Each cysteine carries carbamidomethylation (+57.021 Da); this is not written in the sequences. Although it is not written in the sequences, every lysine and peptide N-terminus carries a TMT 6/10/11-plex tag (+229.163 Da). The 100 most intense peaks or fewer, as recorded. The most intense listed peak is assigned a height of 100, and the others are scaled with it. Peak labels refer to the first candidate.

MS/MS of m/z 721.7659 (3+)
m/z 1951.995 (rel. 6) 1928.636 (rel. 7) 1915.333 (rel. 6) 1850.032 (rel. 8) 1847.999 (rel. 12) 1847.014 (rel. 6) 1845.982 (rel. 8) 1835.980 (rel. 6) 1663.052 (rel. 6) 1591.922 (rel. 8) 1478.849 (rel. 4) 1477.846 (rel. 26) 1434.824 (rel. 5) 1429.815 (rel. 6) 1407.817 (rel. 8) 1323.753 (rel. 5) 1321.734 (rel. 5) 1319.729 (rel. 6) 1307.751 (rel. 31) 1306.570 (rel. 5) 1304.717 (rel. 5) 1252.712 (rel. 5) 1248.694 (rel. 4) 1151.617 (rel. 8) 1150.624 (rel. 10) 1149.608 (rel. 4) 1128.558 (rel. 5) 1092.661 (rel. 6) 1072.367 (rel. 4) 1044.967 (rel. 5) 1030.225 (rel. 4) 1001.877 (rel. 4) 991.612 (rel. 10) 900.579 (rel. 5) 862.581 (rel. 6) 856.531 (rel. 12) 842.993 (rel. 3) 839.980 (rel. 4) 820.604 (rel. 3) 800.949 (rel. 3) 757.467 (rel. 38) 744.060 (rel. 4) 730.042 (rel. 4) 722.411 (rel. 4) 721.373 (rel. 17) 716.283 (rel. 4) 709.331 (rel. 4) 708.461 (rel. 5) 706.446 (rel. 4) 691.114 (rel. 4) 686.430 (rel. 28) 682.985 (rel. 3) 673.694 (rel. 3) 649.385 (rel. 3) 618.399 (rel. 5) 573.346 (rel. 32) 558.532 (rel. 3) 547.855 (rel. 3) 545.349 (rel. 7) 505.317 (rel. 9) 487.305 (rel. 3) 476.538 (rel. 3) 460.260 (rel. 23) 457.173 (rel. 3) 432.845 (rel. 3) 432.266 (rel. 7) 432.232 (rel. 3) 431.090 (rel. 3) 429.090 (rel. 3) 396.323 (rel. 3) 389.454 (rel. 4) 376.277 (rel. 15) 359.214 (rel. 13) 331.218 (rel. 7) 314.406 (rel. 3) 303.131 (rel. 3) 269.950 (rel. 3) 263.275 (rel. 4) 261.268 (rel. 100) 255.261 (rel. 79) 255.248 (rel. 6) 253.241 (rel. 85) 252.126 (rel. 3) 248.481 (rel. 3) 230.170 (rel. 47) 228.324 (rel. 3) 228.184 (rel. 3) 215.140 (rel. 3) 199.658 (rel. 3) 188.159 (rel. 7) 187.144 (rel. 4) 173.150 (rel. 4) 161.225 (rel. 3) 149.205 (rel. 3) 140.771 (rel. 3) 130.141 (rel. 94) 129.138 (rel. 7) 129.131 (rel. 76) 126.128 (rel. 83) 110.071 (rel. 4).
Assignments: 376.28: y1, 505.32: y2, 862.58: y3, 991.61: y4, 1092.66: y5, 1307.75: y7, 1477.85: y9, 359.21: b1, 460.26: b2, 573.35: b3, 686.43: b4, 757.47: b5, 856.53: b6, 487.31: y2-H2O, 331.22: a1, 432.27: a2, 545.35: a3, 230.17: tag ion, 126.13: tag reporter, 129.13: tag reporter, 129.14: tag reporter, 130.14: tag reporter, 1478.85: y9 iso1
Match: ETIIAVTNTEKEK (prob. 0.99)
Modified residues: only the fixed ones
Chemical formula: C87[13C]12H170N19[15N]3O30
Precursor mass error: -0.4 ppm
Bonds covered: 11 of 12
Neutral mass: 2162.276 Da
Residues the ladder does not order: T7-N8

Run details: The sample comes from Mytilus galloprovincialis. Experimental condition: run type: fraction series; material: gills; mixed conditions: control, solvent control (acetone) and TDCPP 10 µg/L at 7 and 28 days; extract: high pH reversed-phase peptide fraction; fraction: fraction 4. Protease for the digest: trypsin. Instrument for these spectra: LTQ Orbitrap Elite.